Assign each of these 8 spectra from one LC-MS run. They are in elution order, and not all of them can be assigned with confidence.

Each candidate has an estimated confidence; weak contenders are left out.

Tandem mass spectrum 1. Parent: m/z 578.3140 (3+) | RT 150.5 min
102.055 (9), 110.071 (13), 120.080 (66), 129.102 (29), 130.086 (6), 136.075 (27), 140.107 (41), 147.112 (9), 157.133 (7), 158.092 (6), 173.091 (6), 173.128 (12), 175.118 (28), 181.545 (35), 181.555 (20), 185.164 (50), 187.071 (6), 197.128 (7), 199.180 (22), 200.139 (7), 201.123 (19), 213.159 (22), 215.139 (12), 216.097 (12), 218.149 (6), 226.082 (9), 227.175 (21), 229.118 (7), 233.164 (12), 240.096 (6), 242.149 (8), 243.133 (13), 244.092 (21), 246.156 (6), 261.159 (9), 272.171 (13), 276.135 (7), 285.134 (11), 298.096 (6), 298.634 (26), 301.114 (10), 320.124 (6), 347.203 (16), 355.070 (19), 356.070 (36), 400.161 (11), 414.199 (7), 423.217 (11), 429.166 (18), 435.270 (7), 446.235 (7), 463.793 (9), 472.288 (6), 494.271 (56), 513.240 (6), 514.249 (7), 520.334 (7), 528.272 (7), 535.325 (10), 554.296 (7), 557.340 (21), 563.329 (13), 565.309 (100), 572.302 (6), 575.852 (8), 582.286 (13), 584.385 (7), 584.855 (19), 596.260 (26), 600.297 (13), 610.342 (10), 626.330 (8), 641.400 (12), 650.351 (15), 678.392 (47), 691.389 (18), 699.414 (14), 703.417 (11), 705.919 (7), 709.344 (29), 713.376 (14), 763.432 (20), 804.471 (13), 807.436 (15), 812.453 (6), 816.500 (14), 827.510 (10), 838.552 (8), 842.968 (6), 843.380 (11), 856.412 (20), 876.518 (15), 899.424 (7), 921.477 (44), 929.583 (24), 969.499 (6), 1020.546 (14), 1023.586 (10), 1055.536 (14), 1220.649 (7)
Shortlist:
- HC[Carbamidomethyl]NK[Propionyl]LFLIDFGLAK as its M+1 isotope [strong]
Elemental formula: C81H126N20O20S; Calculated mass: 1730.9178 Da; Intensity explained: 22%
Assignments: {"y1": 147.112, "y2": 218.149, "y5": 535.325, "y6": 650.351, "y7": 763.432, "y8": 876.518, "y9": 1023.586, "b2": 298.096, "b4": 596.260, "b4++": 298.634, "b5": 709.344, "b6": 856.412, "b7": 969.499, "y1-H2O": 129.102, "y1-NH3": 130.086, "y2-H2O": 200.139, "y2-NH3": 201.123, "precursor-NH3+++": 572.302, "imm(H)": 110.071, "imm(F)": 120.080}

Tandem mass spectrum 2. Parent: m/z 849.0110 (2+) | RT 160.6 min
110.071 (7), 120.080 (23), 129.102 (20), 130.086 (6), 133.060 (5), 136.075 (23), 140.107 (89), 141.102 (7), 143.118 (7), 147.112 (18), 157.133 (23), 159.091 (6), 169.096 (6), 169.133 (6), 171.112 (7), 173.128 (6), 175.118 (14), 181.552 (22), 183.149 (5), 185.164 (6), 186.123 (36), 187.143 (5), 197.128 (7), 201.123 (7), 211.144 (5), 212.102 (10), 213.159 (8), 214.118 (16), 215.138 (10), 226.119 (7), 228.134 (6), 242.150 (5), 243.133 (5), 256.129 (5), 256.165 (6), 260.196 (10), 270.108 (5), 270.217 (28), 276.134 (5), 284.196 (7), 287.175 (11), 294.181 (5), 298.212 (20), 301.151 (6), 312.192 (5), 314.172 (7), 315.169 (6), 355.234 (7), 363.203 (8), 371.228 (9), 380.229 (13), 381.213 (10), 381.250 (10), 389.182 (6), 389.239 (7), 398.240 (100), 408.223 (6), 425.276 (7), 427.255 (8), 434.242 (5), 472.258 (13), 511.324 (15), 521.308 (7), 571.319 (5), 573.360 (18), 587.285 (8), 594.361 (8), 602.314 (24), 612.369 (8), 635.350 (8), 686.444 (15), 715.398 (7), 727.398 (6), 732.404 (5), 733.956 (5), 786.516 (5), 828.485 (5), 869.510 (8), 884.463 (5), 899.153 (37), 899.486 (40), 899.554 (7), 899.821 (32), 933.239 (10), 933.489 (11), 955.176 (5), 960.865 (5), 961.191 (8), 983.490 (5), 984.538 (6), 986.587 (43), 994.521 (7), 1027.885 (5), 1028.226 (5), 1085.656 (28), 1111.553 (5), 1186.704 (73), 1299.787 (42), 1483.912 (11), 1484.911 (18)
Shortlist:
- NVK[Propionyl]LTVSNVLK[Propionyl]EIK [strong]
Elemental formula: C77H137N19O23; Calculated mass: 1696.0135 Da; Precursor mass error: -3.5 ppm; Intensity explained: 41%; Protein match: Transferrin receptor protein 1 (TFRC, P02786); Position in protein: 372-385
Assignments: {"y1": 147.112, "y2": 260.196, "y3": 389.239, "y4": 573.360, "y5": 686.444, "y7": 899.554, "y8": 986.587, "y9": 1085.656, "y10": 1186.704, "y11": 1299.787, "y12": 1483.912, "b2": 214.118, "b3": 398.240, "b4": 511.324, "b5": 612.369, "y1-H2O": 129.102, "y1-NH3": 130.086, "y3-H2O": 371.228, "b3-H2O": 380.229, "b3-NH3": 381.213, "b5-H2O": 594.361, "a2": 186.123, "int VSN": 301.151, "int LK[Propionyl]E": 427.255, "y12 isotope": 1484.911}

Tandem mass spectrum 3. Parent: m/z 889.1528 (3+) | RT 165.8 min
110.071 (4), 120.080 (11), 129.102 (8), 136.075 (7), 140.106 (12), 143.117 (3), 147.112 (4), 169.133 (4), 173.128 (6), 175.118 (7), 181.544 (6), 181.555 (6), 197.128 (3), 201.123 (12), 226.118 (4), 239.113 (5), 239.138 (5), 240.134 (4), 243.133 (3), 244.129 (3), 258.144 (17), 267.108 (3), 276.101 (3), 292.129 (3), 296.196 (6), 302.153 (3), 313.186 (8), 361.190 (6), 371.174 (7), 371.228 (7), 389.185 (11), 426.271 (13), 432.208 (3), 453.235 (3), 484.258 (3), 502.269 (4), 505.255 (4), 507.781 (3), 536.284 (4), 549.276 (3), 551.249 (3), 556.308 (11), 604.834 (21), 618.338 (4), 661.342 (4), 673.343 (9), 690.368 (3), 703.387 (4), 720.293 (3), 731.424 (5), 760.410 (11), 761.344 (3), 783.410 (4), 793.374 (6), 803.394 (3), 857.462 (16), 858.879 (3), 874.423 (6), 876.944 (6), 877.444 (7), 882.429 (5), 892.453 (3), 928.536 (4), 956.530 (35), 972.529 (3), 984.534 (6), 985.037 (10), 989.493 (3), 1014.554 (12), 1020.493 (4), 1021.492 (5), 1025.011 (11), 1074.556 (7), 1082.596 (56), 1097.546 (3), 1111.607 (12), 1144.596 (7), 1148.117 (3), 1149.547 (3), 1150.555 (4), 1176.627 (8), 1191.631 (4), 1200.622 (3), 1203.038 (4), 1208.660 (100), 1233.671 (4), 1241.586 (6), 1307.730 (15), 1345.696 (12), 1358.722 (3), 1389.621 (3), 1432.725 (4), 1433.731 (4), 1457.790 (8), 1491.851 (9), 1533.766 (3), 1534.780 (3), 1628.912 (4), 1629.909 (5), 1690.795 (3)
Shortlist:
- ISLGMPVGPNAHK[Propionyl]VPPPWLIAMQR [strong]
Elemental formula: C123H197N33O29S2; Calculated mass: 2664.4396 Da; Precursor mass error: -1.2 ppm; Intensity explained: 53%; Protein match: Splicing factor 3B subunit 2 (SF3B2, Q13435); Position in protein: 615-638
Assignments: {"y1": 175.118, "y4": 505.255, "y5": 618.338, "y6": 731.424, "y8": 1014.554, "y8++": 507.781, "y9": 1111.607, "y9++": 556.308, "y10": 1208.660, "y10++": 604.834, "y11": 1307.730, "y12": 1491.851, "y13": 1628.912, "y17++": 984.534, "y19++": 1082.596, "y20++": 1148.117, "y21++": 1176.627, "b2": 201.123, "b4": 371.228, "b5": 502.269, "b13": 1358.722, "b14": 1457.790, "y10-NH3": 1191.631, "b3-H2O": 296.196, "b5-H2O": 484.258, "a2": 173.128, "int PV-CO": 169.133, "int PV": 197.128, "int SLG-H2O": 240.134, "int SLG": 258.144, "int LGM": 302.153, "int SLGM": 389.185, "int PVGPNA": 536.284, "int PNAHK[Propionyl]V": 703.387, "imm(H)": 110.071, "y17++ isotope": 985.037, "y13 isotope": 1629.909}

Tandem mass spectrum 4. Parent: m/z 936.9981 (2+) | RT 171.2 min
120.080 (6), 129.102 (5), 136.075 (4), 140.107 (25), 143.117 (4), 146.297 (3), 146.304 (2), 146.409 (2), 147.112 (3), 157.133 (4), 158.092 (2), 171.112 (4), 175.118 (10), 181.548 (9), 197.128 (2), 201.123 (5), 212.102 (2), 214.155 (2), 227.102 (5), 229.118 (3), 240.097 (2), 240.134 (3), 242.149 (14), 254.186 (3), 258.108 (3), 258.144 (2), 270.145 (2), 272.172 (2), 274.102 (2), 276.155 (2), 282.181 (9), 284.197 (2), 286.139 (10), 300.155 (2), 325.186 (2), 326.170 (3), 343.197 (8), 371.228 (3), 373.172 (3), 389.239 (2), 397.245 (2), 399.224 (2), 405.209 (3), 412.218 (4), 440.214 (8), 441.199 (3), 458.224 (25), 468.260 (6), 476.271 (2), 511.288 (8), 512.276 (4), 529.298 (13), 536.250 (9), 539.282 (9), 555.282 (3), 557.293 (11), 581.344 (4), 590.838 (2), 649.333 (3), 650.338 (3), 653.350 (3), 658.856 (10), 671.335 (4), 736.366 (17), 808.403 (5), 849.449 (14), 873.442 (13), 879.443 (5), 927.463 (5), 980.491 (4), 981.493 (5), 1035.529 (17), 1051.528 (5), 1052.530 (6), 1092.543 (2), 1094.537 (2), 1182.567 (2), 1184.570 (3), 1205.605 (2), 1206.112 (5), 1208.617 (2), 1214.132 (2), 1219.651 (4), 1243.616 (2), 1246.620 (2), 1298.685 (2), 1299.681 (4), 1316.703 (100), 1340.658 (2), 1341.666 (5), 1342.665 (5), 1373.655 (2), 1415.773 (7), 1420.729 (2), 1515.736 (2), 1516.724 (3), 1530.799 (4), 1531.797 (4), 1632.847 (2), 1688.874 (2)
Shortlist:
- K[Propionyl]GTDVPK[Propionyl]WISIMTER [strong]
Elemental formula: C84H137N21O25S; Calculated mass: 1871.9815 Da; Precursor mass error: +0.1 ppm; Intensity explained: 60%
Assignments: {"y1": 175.118, "y3": 405.209, "y4": 536.250, "y5": 649.333, "y6": 736.366, "y7": 849.449, "y8": 1035.529, "y9": 1219.651, "y10": 1316.703, "y10++": 658.856, "y11": 1415.773, "y12": 1530.799, "y14": 1688.874, "b2": 242.149, "b3": 343.197, "b4": 458.224, "b5": 557.293, "y1-NH3": 158.092, "y10-H2O": 1298.685, "y10-NH3": 1299.681, "y10-NH3++": 650.338, "b3-H2O": 325.186, "b3-NH3": 326.170, "b4-H2O": 440.214, "b4-NH3": 441.199, "b5-H2O": 539.282, "a1": 157.133, "a2": 214.155, "a5": 529.298, "int VP": 197.128, "int IS": 201.123, "int PK[Propionyl]-CO": 254.186, "int GTD": 274.102, "int PK[Propionyl]": 282.181, "int GTDV": 373.172, "int PK[Propionyl]W": 468.260, "int PK[Propionyl]WI": 581.344, "y12 isotope": 1531.797}

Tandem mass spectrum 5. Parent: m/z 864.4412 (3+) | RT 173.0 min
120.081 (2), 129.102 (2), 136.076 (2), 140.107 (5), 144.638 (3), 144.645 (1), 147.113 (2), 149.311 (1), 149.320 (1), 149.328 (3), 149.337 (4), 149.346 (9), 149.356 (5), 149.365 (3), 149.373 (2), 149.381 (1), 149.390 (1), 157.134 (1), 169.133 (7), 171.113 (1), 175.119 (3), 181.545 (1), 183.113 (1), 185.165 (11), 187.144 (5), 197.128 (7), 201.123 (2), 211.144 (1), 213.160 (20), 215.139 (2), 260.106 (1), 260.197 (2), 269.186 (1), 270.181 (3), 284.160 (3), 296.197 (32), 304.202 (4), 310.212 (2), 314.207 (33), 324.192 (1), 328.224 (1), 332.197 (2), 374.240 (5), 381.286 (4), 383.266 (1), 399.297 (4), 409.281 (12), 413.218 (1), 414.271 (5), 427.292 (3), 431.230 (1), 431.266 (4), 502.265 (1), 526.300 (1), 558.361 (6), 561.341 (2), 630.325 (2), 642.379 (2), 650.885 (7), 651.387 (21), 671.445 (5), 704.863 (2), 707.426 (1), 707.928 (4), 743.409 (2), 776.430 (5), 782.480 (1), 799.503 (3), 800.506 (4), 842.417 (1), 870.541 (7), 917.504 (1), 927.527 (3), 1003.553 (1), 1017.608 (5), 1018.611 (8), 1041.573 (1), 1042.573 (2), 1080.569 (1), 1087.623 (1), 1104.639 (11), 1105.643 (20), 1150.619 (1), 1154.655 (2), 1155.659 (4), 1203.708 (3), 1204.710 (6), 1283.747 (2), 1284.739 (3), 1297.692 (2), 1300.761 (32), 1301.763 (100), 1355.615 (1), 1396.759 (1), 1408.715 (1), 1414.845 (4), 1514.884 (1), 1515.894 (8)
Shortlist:
- VNQK[Propionyl]AAESLADPTEYENLFPGLK as its M+1 isotope [weak]
Assignments: {"y1": 147.113, "y2": 260.197, "y4": 414.271, "y5": 561.341, "y8": 917.504, "y9": 1080.569, "b4": 526.300, "y1-H2O": 129.102, "imm(F)": 120.081, "imm(Y)": 136.076}

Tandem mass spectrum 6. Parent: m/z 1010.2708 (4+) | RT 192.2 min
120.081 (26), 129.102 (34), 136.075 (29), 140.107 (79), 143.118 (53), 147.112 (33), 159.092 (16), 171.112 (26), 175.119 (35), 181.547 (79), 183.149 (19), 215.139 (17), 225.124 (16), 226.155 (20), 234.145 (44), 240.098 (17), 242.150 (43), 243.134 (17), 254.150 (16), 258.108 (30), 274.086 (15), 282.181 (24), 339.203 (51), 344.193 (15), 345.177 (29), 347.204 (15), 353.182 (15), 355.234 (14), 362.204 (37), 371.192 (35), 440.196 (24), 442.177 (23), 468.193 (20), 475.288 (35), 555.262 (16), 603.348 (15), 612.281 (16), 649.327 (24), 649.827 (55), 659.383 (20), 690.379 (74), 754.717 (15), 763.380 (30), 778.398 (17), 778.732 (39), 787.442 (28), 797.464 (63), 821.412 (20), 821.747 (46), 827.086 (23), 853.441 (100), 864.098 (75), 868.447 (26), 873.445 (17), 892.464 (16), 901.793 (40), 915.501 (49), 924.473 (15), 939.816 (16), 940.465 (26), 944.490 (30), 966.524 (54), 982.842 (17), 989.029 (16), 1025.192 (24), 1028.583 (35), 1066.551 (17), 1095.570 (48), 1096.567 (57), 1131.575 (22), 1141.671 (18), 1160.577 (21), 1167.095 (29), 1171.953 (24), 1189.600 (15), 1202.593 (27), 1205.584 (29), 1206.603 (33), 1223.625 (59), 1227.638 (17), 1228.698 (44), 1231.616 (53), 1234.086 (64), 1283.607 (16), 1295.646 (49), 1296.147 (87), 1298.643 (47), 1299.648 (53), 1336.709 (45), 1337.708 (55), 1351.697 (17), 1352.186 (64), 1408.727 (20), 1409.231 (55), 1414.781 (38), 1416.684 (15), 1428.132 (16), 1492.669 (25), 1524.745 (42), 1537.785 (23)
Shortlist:
- GITGVEDKESWHGKPLPK[Propionyl]NMAEQIIQEIYSQIQSK [very weak]
- GITGVEDK[Propionyl]ESWHGKPLPKNMAEQIIQEIYSQIQSK [very weak]
Assignments, assuming the first: {"y1": 147.112, "y2": 234.145, "y3": 362.204, "y4": 475.288, "y5": 603.348, "y6": 690.379, "y7": 853.441, "y8": 966.524, "y9": 1095.570, "y10": 1223.625, "y11": 1336.709, "b2": 171.112, "b14": 1524.745, "y1-H2O": 129.102, "y3-H2O": 344.193, "y3-NH3": 345.177, "y10-NH3": 1206.603, "b3-H2O": 254.150, "a2": 143.118, "int EQI-H2O": 353.182, "int QII": 355.234, "int EQI": 371.192, "imm(Y)": 136.075, "imm(W)": 159.092, "y9 isotope": 1096.567, "y11 isotope": 1337.708}

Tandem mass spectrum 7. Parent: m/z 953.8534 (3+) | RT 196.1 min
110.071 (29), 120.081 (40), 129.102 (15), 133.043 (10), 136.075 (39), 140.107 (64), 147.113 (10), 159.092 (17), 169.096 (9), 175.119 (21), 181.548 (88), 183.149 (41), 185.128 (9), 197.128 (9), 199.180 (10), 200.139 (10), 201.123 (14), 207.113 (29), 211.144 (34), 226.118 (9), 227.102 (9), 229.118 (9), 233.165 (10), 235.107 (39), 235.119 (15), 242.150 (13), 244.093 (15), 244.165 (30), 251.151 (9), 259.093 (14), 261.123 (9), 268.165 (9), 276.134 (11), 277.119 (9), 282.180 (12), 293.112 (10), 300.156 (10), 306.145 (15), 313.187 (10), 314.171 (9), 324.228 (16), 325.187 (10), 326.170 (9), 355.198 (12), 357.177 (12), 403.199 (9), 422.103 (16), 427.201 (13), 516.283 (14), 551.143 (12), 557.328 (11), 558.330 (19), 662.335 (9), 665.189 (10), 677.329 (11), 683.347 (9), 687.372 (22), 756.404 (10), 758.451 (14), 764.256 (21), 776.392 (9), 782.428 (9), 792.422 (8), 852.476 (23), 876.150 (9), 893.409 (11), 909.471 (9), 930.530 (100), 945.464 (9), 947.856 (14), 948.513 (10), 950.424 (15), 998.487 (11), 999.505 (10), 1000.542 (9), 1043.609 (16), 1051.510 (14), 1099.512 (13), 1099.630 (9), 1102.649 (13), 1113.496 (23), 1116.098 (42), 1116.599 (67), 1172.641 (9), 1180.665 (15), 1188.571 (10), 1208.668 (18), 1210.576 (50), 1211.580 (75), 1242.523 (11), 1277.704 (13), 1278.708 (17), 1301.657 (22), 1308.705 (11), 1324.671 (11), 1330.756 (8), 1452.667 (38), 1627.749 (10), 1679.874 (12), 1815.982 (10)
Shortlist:
- SFAPILPHLAEEVFQHIPYIK[Propionyl]EPK [strong]
Elemental formula: C138H207N31O35; Calculated mass: 2858.5371 Da; Precursor mass error: +0.4 ppm; Intensity explained: 37%; Protein match: Isoleucine--tRNA ligase, mitochondrial (IARS2, Q9NSE4); Position in protein: 833-856
Assignments: {"y1": 147.113, "y2": 244.165, "y4": 557.328, "y7": 930.530, "y8": 1043.609, "y9": 1180.665, "y18++": 1116.098, "y19++": 1172.641, "y21++": 1277.704, "b2": 235.107, "b3": 306.145, "b4": 403.199, "b5": 516.283, "b15": 1679.874, "y1-H2O": 129.102, "y3-H2O": 355.198, "a2": 207.113, "precursor-H2O+++": 947.856, "int API": 282.180, "int LAE": 314.171, "int PIL": 324.228, "int PYIK[Propionyl]": 558.330, "int PHLAEE": 677.329, "int PYIK[Propionyl]E": 687.372, "imm(H)": 110.071, "imm(F)": 120.081, "imm(Y)": 136.075, "y18++ isotope": 1116.599}

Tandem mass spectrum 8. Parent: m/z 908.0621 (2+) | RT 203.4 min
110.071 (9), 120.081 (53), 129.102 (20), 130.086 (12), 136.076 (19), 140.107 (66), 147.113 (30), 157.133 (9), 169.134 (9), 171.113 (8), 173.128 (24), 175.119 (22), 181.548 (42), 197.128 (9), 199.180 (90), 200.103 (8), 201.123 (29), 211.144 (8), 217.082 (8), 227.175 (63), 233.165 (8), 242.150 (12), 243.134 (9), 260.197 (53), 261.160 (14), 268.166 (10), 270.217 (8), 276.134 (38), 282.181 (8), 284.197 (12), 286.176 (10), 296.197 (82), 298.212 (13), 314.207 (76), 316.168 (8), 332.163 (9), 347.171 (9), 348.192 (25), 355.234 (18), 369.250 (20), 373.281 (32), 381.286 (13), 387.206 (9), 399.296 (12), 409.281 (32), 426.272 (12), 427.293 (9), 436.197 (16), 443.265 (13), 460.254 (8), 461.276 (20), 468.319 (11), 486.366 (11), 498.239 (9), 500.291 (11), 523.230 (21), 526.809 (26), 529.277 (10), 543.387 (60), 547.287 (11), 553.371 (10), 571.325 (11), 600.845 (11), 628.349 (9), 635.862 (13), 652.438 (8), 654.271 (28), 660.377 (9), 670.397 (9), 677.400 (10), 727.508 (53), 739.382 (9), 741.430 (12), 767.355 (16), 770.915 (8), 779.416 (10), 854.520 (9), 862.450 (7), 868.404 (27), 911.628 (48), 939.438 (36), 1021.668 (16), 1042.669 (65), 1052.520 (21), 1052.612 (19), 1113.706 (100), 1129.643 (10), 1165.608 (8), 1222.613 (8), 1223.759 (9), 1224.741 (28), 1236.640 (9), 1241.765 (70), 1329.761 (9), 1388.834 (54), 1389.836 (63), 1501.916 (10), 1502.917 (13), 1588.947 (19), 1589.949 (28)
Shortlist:
- LISLFQAMK[Propionyl]K[Propionyl]GLILK [strong]
Elemental formula: C87H151N19O20S; Calculated mass: 1814.1103 Da; Precursor mass error: -0.4 ppm; Intensity explained: 67%; Protein match: Plectin (PLEC, Q15149); Position in protein: 4159-4173
Assignments: {"y1": 147.113, "y2": 260.197, "y3": 373.281, "y4": 486.366, "y5": 543.387, "y6": 727.508, "y7": 911.628, "y8": 1042.669, "y9": 1113.706, "y10": 1241.765, "y11": 1388.834, "y12": 1501.916, "y13": 1588.947, "b2": 227.175, "b3": 314.207, "b4": 427.293, "b11": 1329.761, "y1-H2O": 129.102, "y1-NH3": 130.086, "y10-NH3": 1224.741, "b3-H2O": 296.197, "b4-H2O": 409.281, "a2": 199.180, "a4": 399.296, "int GL": 171.113, "int IS-CO": 173.128, "int QA": 200.103, "int IS": 201.123, "int LF-CO": 233.165, "int K[Propionyl]G": 242.150, "int LF": 261.160, "int FQ": 276.134, "int GLI": 284.197, "int MK[Propionyl]": 316.168, "int FQA": 347.171, "int SLF": 348.192, "int K[Propionyl]GL": 355.234, "int K[Propionyl]K[Propionyl]": 369.250, "int AMK[Propionyl]": 387.206, "int K[Propionyl]K[Propionyl]G": 426.272, "int LFQA": 460.254, "int ISLF": 461.276, "int K[Propionyl]GLI": 468.319, "int MK[Propionyl]K[Propionyl]": 500.291, "int AMK[Propionyl]K[Propionyl]": 571.325, "imm(F)": 120.081, "y11 isotope": 1389.836, "y12 isotope": 1502.917, "y13 isotope": 1589.949}

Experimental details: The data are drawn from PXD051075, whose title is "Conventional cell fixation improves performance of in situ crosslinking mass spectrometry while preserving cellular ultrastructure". The study's record names Escherichia coli and Homo sapiens. Sample details: strain: A549; material: cells; treatment: 4% formaldehyde fixation; dose: 1 mM labeling reagent; time: 30 min labeling; medium: Ham's F-12K with 10% FBS. For digestion, trypsin was used. The instrument was Orbitrap Eclipse, and the fragmentation method was HCD.